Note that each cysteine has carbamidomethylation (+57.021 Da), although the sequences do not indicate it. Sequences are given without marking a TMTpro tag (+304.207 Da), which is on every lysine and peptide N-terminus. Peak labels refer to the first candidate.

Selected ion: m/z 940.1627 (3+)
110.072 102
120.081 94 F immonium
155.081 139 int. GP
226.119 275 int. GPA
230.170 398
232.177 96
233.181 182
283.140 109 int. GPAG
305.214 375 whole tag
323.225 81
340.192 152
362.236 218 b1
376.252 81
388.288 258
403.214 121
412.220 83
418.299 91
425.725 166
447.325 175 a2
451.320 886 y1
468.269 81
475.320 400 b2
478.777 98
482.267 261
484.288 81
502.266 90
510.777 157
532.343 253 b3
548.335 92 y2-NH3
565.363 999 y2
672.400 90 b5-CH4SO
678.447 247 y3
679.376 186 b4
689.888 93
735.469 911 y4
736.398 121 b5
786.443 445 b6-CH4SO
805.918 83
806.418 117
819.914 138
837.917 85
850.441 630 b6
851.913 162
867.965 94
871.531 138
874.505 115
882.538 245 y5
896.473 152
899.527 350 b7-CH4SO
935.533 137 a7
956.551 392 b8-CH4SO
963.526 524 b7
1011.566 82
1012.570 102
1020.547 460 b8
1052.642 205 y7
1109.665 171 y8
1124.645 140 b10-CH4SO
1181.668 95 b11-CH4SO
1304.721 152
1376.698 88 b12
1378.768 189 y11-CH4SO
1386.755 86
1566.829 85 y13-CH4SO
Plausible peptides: {"GIGM[+15.9949]GNIGPAGMGM[+15.9949]EGIGFGINK": "75%", "GIGM[+15.9949]GNIGPAGM[+15.9949]GMEGIGFGINK": "15%"}
Organism: Homo sapiens

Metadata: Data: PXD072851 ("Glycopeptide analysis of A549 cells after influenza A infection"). Sample details: organism: Homo sapiens; influenza A virus; strain: A549; material: cells; fraction: F14. Proteins were subjected to digestion with trypsin. Frag. method: HCD.